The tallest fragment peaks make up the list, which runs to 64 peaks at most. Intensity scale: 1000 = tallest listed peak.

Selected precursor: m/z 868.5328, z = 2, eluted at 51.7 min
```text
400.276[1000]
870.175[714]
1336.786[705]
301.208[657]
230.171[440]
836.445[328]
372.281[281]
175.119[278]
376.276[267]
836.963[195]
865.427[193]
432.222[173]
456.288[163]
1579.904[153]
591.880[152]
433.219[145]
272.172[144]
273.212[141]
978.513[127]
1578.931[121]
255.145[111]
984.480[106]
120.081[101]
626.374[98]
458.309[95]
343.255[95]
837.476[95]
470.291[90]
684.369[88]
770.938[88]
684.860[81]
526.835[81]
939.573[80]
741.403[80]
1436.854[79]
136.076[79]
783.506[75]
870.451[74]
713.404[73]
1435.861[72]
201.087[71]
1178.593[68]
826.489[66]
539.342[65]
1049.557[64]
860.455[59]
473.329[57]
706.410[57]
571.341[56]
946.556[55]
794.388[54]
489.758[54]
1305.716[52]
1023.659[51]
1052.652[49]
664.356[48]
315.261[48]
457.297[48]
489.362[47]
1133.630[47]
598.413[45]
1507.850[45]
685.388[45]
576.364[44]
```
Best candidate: (tmt)-AVPSELLLVEAIPR
Assignment confidence: firm, 99%
Other contenders: none
Explained intensity: 46% | Bond coverage: 8 of 13 | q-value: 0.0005 | Observed mass: 1735.051 Da | Order not shown by the fragments: P3-E5, V9-I12
Interpreted peaks: 175.12 is y1, 201.09 is internal-EA, 230.17 is whole tag, 255.15 is y2-NH3, 272.17 is y2, 273.21 is a1, 301.21 is b1, 372.28 is a2, 400.28 is b2, 713.40 is b5, 826.49 is b6, 939.57 is b7, 1023.66 is y9, 1052.65 is b8, 1336.79 is y12, 1435.86 is y13, 1436.85 is y13 13C

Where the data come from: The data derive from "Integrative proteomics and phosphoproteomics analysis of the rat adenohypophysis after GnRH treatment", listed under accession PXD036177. Sample: Rattus norvegicus. Conditions of this sample: material: adenohypophysis; multiplexed conditions: negative control and GnRH (gonadorelin) treated. For digestion, trypsin was used. Tandem mass spectra were obtained on Q Exactive HF by means of HCD fragmentation.